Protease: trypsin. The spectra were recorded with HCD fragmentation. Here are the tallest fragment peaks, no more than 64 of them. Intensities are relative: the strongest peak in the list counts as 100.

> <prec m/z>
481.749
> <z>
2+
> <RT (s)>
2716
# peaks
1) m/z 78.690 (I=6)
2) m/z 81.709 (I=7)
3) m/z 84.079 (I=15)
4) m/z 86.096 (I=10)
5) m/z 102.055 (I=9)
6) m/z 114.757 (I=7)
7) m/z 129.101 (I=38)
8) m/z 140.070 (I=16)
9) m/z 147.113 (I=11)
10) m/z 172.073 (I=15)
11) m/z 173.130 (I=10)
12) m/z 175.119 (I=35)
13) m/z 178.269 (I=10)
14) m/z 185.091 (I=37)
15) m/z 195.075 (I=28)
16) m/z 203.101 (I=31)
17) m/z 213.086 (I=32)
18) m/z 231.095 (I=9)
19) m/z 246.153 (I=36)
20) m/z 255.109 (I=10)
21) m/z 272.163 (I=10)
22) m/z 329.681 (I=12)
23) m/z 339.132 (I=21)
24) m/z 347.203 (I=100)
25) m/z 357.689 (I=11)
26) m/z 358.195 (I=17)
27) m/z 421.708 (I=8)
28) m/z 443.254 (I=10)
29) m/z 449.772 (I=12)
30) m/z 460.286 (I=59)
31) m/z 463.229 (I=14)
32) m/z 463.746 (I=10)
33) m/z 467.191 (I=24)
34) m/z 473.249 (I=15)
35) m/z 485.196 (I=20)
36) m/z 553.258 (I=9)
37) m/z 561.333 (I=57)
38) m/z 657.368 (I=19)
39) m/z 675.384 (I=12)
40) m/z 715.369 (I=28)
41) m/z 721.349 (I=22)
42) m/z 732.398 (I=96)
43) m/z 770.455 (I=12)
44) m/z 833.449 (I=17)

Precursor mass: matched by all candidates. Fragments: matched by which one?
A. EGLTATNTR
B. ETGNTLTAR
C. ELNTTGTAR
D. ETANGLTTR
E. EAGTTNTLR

B.

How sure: confident, 99%
Labelled peaks: imm L/I at 86.096, a1 at 102.055, internal GN at 172.073, y1 at 175.119, a2 at 203.101, b2-H2O at 213.086, b2 at 231.095, y2 at 246.153, y5-H2O(2+) at 272.163, y6-NH3(2+) at 329.681, y3 at 347.203, y7-NH3(2+) at 358.195, y4-NH3 at 443.254, y4 at 460.286, b5-H2O at 485.196, y5 at 561.333, y6-H2O at 657.368, y6 at 675.384, y7-NH3 at 715.369, y7 at 732.398, y8 at 833.449